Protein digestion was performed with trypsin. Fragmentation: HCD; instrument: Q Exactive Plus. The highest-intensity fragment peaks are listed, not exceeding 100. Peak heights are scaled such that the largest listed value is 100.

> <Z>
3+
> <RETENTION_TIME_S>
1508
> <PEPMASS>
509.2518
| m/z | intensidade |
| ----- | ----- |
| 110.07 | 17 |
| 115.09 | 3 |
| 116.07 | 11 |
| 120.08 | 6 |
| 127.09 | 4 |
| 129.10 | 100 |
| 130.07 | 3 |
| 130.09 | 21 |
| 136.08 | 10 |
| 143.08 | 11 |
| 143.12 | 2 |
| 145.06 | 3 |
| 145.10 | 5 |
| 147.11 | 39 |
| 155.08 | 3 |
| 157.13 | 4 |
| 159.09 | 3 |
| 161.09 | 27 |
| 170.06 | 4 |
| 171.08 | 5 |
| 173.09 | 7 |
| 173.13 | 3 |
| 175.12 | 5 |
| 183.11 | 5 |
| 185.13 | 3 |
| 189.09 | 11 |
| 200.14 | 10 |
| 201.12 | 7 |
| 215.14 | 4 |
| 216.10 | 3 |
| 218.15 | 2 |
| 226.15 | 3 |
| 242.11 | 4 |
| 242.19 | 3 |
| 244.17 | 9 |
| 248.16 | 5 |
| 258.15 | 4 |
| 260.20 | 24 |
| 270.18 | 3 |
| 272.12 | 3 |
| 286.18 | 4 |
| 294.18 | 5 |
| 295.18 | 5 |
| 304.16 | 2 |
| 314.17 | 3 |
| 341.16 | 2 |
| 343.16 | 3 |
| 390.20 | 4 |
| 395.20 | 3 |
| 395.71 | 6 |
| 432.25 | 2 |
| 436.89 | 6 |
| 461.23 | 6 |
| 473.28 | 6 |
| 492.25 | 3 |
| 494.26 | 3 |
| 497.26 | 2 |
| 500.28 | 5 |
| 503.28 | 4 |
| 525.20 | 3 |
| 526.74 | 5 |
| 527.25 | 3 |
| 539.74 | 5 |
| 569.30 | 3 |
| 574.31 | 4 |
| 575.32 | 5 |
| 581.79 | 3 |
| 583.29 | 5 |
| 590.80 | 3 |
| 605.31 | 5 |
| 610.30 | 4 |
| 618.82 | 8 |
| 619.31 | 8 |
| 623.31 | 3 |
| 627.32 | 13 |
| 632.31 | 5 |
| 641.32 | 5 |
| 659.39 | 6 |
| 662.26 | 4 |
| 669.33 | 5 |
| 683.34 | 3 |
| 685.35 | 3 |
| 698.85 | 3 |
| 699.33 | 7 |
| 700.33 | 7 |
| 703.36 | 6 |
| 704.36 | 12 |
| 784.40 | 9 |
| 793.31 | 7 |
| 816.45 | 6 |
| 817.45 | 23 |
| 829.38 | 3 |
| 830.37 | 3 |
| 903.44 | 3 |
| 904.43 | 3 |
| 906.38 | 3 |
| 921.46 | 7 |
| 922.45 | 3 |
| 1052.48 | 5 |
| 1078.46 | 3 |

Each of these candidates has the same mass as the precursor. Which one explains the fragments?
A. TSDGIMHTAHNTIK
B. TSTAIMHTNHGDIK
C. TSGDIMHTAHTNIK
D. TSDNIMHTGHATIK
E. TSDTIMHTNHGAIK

Select B (TSTAIMHTNHGDIK). b and y ions matched: 4 for A, 15 for B, 4 for C, 4 for D and 4 for E.

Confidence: 99%
Fragment ions: 147.11 is y1 | 260.20 is y2 | 432.25 is y4 | 569.30 is y5 | 683.34 is y6 | 784.40 is y7 | 921.46 is y8 | 461.23 is y8++ | 1052.48 is y9 | 526.74 is y9++ | 583.29 is y10++ | 618.82 is y11++ | 669.33 is y12++ | 189.09 is b2 | 605.31 is b6 | 129.10 is y1-H2O | 130.09 is y1-NH3 | 242.19 is y2-H2O | 903.44 is y8-H2O | 904.43 is y8-NH3 | 610.30 is y11-NH3++ | 171.08 is b2-H2O | 272.12 is b3-H2O | 343.16 is b4-H2O | 161.09 is a2 | 286.18 is internal-TAI | 110.07 is imm H